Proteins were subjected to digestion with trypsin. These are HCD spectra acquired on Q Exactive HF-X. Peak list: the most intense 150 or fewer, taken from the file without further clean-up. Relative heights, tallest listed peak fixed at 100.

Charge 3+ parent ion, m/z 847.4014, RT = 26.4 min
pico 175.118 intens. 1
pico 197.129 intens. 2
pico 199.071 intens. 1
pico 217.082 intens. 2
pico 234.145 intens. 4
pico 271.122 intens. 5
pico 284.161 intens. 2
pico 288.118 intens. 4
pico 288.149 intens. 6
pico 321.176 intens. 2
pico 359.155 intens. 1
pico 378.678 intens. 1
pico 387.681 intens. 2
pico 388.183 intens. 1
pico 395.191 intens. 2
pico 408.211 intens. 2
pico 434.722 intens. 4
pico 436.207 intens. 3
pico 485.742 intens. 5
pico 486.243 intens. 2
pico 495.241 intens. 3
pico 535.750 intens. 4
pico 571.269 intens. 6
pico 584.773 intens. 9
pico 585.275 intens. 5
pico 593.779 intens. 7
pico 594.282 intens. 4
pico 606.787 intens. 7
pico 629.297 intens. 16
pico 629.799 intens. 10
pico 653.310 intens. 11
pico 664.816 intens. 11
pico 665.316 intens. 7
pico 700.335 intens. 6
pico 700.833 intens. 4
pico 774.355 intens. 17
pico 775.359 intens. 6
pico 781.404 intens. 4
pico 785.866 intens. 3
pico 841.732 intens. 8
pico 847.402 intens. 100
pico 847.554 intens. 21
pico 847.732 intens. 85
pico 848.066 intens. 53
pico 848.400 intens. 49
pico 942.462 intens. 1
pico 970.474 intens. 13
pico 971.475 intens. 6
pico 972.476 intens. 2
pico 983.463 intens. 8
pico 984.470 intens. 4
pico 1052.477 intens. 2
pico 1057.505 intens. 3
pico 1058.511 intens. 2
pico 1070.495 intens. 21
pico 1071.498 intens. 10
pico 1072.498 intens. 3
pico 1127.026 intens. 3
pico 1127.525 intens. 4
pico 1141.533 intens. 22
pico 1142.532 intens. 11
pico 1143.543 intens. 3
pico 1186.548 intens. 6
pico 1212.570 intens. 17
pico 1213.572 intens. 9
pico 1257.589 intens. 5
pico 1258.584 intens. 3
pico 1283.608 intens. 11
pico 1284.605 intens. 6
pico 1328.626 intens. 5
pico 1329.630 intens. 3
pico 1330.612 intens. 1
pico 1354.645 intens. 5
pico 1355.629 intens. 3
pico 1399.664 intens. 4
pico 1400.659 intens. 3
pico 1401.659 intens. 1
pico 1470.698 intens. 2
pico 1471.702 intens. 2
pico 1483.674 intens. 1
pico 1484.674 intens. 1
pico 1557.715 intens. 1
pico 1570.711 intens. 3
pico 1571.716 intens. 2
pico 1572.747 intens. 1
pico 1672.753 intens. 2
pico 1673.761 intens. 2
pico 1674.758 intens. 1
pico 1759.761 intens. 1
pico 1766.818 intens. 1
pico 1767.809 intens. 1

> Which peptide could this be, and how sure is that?
1. MRPSSNTPVSEAAAASDSKGTSSSSK (confidence 0.99)

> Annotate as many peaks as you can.
internal PV = 197.129; internal SE-H2O = 199.071; internal SE = 217.082; y2 = 234.145; b2-NH3 = 271.122; internal PVS = 284.161; internal SEA = 288.118; b2 = 288.149; y3 = 321.176; internal SEAA = 359.155; b7-H2O^2 = 378.678; b7^2 = 387.681; internal DSKG = 388.183; y4 = 408.211; y9^2 = 434.722; b8^2 = 436.207; b9^2 = 485.742; b9^2 isotope = 486.243; y5 = 495.241; y11^2 = 535.750; y12^2 = 571.269; b11-H2O^2 = 584.773; b11-H2O^2 isotope = 585.275; b11^2 = 593.779; b11^2 isotope = 594.282; y13^2 = 606.787; b12^2 = 629.297; b12^2 isotope = 629.799; y7 = 653.310; b13^2 = 664.816; b13^2 isotope = 665.316; b14^2 = 700.335; b14^2 isotope = 700.833; b7 = 774.355; b7 isotope = 775.359; y8 = 781.404; y17^2 = 785.866; precursor-NH3^3 = 841.732; precursor^3 = 847.402; precursor^3 isotope = 847.732; precursor^3 2nd isotope = 848.066; precursor^3 3rd isotope = 848.400; b9 = 970.474; b9 isotope = 971.475; b9 2nd isotope = 972.476; y10 = 983.463; y10 isotope = 984.470; y11-H2O = 1052.477; b10 = 1057.505; b10 isotope = 1058.511; y11 = 1070.495; y11 isotope = 1071.498; y11 2nd isotope = 1072.498; y24^2 = 1127.026; y24^2 isotope = 1127.525; y12 = 1141.533; y12 isotope = 1142.532; y12 2nd isotope = 1143.543; b11 = 1186.548; y13 = 1212.570; y13 isotope = 1213.572; b12 = 1257.589; b12 isotope = 1258.584; y14 = 1283.608; y14 isotope = 1284.605; b13 = 1328.626; b13 isotope = 1329.630; y15 = 1354.645; b14 = 1399.664; b14 isotope = 1400.659; b14 2nd isotope = 1401.659; b15 = 1470.698; b15 isotope = 1471.702; y16 = 1483.674; y16 isotope = 1484.674; y17 = 1570.711; y17 isotope = 1571.716; b17 = 1672.753; b17 isotope = 1673.761; b17 2nd isotope = 1674.758

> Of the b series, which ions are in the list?
b2, b7, b8, b9, b10, b11, b12, b13, b14, b15 and b17.

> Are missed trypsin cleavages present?
The sequence shows 1: after K19.